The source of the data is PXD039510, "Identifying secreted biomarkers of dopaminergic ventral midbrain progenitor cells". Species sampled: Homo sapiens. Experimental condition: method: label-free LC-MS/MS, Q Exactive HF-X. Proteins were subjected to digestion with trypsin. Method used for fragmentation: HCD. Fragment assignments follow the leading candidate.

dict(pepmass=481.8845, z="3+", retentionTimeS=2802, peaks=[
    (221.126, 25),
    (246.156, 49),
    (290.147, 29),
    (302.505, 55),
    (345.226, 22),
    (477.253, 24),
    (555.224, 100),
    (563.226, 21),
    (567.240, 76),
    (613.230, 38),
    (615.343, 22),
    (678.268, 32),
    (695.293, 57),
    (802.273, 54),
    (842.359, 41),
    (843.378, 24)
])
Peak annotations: 246.156 is y2, 345.226 is y3, 567.240 is y4, 695.293 is y5, 842.359 is y6, 678.268 is y5-NH3
Matches:
1. LQDSGTFQC[Cysteinyl]VAR [40%]
2. none of these [60%]
Measured neutral mass: 1442.632 Da